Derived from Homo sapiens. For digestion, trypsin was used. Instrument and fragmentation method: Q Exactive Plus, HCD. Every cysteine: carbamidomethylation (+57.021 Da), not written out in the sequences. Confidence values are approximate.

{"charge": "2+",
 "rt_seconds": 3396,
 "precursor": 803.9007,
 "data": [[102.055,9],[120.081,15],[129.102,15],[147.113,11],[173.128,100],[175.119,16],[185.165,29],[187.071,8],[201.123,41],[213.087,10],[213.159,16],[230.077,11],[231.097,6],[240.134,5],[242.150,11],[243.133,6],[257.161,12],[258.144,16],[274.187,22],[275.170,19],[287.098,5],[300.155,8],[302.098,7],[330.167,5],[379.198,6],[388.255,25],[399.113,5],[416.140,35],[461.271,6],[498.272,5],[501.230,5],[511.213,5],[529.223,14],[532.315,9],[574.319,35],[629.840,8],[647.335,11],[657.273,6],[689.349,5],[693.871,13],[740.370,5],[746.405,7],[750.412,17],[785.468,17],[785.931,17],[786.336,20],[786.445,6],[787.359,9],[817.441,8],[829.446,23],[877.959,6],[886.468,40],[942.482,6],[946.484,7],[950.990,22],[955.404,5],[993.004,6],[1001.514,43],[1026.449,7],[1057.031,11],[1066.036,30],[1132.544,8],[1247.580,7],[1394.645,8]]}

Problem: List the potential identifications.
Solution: VIFDGEEAVDAGGVTK
Confidence in the match: near certain

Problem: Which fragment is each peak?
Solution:
102.055 → imm(E)
120.081 → imm(F)
129.102 → y1-18
147.113 → y1
185.165 → a2
213.159 → b2
461.271 → y5
647.335 → y7
746.405 → y8
817.441 → y9
946.484 → y10
1132.544 → y12
1247.580 → y13
1394.645 → y14

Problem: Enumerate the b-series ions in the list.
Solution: b2.

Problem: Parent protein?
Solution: Probable E3 ubiquitin-protein ligase HERC3 (HERC3, Q15034), residues 733 to 748.

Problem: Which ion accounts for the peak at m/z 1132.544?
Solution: m/z 1132.544 corresponds to y12, i.e. the last 12 residues (GEEAVDAGGVTK), charge 1+.